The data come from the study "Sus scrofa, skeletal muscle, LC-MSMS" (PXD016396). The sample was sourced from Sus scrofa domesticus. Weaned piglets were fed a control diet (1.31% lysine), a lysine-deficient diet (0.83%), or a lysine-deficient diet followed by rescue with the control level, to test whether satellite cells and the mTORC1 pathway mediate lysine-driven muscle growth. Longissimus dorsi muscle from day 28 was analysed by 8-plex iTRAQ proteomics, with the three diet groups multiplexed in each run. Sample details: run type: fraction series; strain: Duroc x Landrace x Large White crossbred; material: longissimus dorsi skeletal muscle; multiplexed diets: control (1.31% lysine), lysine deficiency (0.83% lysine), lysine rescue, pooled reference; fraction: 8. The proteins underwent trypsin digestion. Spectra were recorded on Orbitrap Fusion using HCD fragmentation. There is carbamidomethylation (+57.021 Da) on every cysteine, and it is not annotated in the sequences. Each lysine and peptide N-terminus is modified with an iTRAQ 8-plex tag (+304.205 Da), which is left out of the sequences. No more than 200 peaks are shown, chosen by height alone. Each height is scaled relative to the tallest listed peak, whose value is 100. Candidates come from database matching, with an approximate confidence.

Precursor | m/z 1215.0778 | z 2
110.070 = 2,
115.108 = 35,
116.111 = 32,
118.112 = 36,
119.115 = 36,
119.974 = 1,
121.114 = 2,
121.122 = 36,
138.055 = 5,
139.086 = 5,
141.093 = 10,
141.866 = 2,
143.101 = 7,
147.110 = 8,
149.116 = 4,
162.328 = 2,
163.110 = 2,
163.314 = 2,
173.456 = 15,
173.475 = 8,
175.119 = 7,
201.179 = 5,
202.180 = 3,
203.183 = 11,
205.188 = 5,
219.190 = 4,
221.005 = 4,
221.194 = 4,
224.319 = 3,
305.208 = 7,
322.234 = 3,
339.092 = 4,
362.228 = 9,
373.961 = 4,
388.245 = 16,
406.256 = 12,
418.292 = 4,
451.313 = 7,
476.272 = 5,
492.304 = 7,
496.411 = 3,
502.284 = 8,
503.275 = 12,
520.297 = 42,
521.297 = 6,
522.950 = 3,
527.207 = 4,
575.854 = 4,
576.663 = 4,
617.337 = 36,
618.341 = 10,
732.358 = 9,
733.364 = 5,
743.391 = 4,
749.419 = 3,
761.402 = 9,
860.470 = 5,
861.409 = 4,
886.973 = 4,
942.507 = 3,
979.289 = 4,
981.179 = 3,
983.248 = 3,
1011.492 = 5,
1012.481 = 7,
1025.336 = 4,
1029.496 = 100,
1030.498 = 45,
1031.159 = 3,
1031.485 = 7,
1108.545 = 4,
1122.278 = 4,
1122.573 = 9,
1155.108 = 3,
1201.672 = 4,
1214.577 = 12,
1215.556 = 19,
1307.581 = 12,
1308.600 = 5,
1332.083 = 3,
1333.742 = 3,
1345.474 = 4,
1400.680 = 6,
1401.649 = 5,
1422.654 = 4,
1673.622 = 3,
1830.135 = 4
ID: TNPGSVFDYDPAEDNIQSR (near certain, 99%)
Mods: only the fixed ones; Share of listed intensity explained: 65%; Bonds covered: 10 of 18; Measured neutral mass: 2428.141 Da
Ion assignments: 115.108 [reporter ion] | 116.111 [reporter ion] | 118.112 [reporter ion] | 119.115 [reporter ion] | 121.114 [reporter ion] | 121.122 [reporter ion] | 175.119 [y1] | 406.256 [b1] | 492.304 [a2] | 502.284 [b2-H2O] | 503.275 [b2-NH3] | 520.297 [b2] | 521.297 [b2 iso1] | 527.207 [internal-PAEDN] | 617.337 [y5] | 618.341 [y5 iso1] | 732.358 [y6] | 733.364 [y6 iso1] | 743.391 [b5-H2O] | 761.402 [b5] | 860.470 [b6] | 861.409 [y7] | 1011.492 [y9-H2O] | 1012.481 [y9-NH3] | 1029.496 [y9] | 1030.498 [y9 iso1] | 1122.573 [b8] | 1307.581 [y11] | 1400.680 [b10]